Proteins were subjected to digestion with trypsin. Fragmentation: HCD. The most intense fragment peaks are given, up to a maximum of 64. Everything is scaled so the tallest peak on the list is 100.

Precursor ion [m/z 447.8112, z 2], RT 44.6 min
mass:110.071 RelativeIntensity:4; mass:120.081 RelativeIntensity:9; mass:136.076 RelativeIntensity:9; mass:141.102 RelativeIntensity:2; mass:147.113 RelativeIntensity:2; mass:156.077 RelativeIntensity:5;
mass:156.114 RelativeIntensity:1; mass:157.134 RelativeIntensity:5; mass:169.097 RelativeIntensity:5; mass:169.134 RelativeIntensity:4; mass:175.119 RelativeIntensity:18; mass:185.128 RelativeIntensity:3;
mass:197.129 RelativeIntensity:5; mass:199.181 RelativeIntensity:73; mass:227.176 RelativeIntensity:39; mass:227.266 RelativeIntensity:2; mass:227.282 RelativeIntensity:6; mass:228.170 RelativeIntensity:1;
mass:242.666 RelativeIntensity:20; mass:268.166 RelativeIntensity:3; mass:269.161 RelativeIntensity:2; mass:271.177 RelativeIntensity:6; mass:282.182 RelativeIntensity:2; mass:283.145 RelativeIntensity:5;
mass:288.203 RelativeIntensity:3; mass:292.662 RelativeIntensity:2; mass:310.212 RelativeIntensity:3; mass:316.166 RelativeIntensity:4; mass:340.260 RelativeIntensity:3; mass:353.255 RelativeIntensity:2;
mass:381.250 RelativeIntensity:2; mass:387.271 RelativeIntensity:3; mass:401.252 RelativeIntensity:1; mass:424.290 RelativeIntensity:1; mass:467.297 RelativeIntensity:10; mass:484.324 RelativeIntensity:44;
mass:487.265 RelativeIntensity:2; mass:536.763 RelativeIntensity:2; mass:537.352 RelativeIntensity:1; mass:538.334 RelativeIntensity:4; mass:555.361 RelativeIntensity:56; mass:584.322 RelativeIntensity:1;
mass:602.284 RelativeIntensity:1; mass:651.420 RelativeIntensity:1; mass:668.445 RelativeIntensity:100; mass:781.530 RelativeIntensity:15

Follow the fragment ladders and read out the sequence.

The precursor's neutral mass is 893.608 Da, given m/z 447.8112 and charge 2+.

Start at 19.018 (water plus a proton) and follow the y series from the C-terminus:
y1 175.119: +156.101 = R
y2 288.203: +113.084 = L/I
y3 387.271: +99.068 = V
y4 484.324: +97.053 = P
y5 555.361: +71.037 = A
y6 668.445: +113.084 = L/I
y7 781.530: +113.085 = L/I
Subtract the last y ion from the whole peptide (MH+): 113.09 = L/I

b series, read from the N-terminus, starting from a proton (1.007):
b2 227.176: +226.169 = perhaps L/I + L/I
b3 340.260: +113.084 = L/I

Matched to LLIAPVLR, 893.606 Da calc. Telling L from I takes more than these masses.

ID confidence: almost certain, 99%
Explained peaks: {"141.10": "int. AP-CO", "157.13": "int. IA-CO", "169.10": "int. AP", "169.13": "int. PV-CO", "175.12": "y1", "185.13": "int. IA", "197.13": "int. PV", "199.18": "a2", "227.18": "b2", "242.67": "y4^2", "268.17": "int. APV", "271.18": "y2-NH3", "282.18": "int. IAP", "288.20": "y2", "310.21": "int. PVL", "340.26": "b3", "381.25": "int. IAPV", "387.27": "y3", "467.30": "y4-NH3", "484.32": "y4", "538.33": "y5-NH3", "555.36": "y5", "651.42": "y6-NH3", "668.45": "y6", "781.53": "y7"}